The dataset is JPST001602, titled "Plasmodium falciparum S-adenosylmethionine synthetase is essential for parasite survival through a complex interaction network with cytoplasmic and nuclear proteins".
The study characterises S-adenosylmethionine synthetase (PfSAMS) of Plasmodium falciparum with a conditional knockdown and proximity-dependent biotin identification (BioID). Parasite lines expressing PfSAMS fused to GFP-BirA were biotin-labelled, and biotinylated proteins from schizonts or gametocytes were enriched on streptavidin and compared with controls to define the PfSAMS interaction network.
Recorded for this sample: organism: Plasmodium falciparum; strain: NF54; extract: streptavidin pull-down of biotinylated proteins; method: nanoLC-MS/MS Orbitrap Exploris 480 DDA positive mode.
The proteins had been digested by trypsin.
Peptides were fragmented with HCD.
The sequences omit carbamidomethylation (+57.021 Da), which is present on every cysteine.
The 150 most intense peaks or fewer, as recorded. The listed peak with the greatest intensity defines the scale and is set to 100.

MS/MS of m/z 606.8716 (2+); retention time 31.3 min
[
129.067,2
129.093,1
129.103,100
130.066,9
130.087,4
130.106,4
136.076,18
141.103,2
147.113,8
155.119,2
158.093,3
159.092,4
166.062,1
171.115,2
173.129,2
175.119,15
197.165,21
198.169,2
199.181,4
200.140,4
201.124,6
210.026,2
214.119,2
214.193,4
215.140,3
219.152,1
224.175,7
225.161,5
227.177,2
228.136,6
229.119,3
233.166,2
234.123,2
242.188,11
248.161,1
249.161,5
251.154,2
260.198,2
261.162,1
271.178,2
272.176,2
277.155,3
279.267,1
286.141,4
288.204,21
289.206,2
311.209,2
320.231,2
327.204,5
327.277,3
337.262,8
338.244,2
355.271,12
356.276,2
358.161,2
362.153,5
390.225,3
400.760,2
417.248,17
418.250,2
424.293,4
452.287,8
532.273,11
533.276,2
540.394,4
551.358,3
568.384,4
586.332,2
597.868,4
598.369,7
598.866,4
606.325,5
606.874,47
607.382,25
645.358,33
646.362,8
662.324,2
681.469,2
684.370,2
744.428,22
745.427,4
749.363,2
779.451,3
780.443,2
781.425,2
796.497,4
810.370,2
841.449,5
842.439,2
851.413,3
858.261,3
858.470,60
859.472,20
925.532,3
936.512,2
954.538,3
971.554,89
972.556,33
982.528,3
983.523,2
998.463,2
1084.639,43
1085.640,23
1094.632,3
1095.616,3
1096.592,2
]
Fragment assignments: 158.093: y1-NH3 | 175.119: y1 | 199.181: internal LI-CO | 200.140: internal IN-CO | 201.124: internal ID-CO | 214.119: internal NV | 214.193: a2 | 224.175: b2-H2O | 225.161: b2-NH3 | 227.177: internal LI | 228.136: internal IN | 229.119: internal ID | 242.188: b2 | 271.178: y2-NH3 | 288.204: y2 | 289.206: y2 isotope | 327.204: internal INV | 327.277: a3 | 337.262: b3-H2O | 338.244: b3-NH3 | 355.271: b3 | 356.276: b3 isotope | 358.161: internal IDE | 417.248: y3 | 418.250: y3 isotope | 452.287: b4-NH3 | 532.273: y4 | 533.276: y4 isotope | 551.358: b5-NH3 | 568.384: b5 | 597.868: parent-H2O++ | 606.874: parent++ | 645.358: y5 | 646.362: y5 isotope | 681.469: b6 | 744.428: y6 | 745.427: y6 isotope | 796.497: b7 | 841.449: y7-NH3 | 858.470: y7 | 859.472: y7 isotope | 925.532: b8 | 971.554: y8 | 972.556: y8 isotope | 1084.639: y9 | 1085.640: y9 isotope
Suggested sequence: KLINVIDELR
ID confidence: 99%
Other possibilities: nothing close
Precursor error: +4.0 ppm; Backbone bonds with an ion: 9 of 9; Precursor neutral mass: 1211.729 Da; Order not fixed by the main ion series: none